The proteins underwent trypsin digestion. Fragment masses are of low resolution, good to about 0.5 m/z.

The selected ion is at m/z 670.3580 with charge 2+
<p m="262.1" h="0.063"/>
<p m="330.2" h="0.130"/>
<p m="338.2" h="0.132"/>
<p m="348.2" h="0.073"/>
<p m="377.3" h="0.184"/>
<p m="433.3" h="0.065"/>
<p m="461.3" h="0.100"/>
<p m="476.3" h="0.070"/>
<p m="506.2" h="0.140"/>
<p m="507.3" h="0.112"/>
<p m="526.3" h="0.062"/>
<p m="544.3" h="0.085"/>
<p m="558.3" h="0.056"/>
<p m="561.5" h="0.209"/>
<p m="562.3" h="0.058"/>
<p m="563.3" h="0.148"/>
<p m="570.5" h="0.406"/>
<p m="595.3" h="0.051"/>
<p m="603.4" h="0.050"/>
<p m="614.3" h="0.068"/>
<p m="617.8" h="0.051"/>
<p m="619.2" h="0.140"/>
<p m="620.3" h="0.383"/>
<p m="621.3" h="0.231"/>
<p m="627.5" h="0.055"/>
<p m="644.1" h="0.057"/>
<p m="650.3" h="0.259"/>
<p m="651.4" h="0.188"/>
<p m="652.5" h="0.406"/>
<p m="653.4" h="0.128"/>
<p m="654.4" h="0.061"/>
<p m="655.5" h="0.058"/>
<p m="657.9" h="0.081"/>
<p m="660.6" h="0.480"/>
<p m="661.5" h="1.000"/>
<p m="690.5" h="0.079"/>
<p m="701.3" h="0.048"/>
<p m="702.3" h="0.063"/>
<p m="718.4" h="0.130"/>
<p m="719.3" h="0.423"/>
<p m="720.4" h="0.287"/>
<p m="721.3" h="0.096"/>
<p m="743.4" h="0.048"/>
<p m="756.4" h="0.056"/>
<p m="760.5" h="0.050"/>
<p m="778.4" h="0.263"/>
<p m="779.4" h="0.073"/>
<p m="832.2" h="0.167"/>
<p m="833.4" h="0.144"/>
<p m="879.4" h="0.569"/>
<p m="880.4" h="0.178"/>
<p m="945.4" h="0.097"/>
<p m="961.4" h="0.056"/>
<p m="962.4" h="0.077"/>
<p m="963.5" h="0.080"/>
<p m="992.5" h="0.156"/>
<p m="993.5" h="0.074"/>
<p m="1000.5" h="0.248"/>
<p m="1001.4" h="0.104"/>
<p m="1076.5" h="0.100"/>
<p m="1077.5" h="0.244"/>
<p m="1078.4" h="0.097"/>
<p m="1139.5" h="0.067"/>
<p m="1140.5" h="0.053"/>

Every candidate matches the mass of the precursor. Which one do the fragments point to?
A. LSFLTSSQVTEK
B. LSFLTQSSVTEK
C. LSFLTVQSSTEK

Select B (LSFLTQSSVTEK).

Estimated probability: 99%
Fragment assignments: 377.3 y3 | 476.3 y4 | 563.3 y5 | 650.3 y6 | 778.4 y7 | 879.4 y8 | 992.5 y9 | 1139.5 y10 | 570.5 y10++ | 348.2 b3 | 461.3 b4 | 562.3 b5 | 690.5 b6 | 963.5 b9 | 561.5 y10-H2O++ | 330.2 b3-H2O | 544.3 b5-H2O | 433.3 a4 | 661.5 precursor-H2O++ | 779.4 y7 isotope | 880.4 y8 isotope | 993.5 y9 isotope | 1140.5 y10 isotope